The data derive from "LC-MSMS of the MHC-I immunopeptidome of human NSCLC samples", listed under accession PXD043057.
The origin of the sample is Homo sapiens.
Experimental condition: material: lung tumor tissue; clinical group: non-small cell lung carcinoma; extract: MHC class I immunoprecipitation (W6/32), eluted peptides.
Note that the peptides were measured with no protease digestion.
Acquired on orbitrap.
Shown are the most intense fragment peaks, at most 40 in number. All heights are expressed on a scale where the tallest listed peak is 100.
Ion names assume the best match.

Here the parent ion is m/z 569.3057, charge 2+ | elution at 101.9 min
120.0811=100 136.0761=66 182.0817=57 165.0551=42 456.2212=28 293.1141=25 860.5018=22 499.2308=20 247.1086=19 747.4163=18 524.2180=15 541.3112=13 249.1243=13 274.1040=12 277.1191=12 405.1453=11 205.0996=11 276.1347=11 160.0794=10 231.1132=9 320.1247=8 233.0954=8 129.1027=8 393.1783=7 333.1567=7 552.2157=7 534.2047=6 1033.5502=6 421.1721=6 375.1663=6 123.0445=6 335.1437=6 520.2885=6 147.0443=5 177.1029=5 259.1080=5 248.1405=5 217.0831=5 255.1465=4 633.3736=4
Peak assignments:
- y4, 520.2885
- y5 +L, 633.3736
- y6 +N, 747.4163
- y7 +L, 860.5018
- y2-NH3, 255.1465
- immonium F, 120.0811
- immonium Y, 136.0761
Candidates:
* NYLNLTFPR, probability 0.99
Formula: C53H80N14O14
Mass error: -0.9 ppm
Share of listed intensity explained: 35%
Neutral mass: 1136.597 Da
Order taken from the database: N1-Y2, T6-R9